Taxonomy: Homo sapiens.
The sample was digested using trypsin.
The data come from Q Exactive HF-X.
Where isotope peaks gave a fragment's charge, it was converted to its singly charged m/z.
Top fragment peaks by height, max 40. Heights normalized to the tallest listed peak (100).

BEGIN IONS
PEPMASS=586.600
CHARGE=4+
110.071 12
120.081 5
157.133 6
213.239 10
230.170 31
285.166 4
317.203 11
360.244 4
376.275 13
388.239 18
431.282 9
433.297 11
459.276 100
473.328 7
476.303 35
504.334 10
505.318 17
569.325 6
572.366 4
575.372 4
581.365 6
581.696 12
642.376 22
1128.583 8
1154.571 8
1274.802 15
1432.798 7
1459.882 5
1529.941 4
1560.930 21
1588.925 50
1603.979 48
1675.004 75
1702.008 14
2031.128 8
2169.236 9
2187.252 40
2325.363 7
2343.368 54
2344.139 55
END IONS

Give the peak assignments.
376.275 [y1 +K[TMT6plex]], 505.318 [y2 +E], 642.376 [y3 +H], 1274.802 [b5], 1459.882 [b7 +AN], 1588.925 [b8 +E], 1702.008 [b9 +I], 1560.930 [a8], 2343.368 [precursor], 110.071 [imm(H)], 230.170 [intact tag]

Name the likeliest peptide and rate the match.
{"[TMT6plex]-NTK[TMT6plex]K[TMT6plex]DANEIHEK[TMT6plex]": "99%"}

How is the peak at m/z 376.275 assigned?
m/z 376.275 corresponds to y1, i.e. the last residue (K), charge 1+.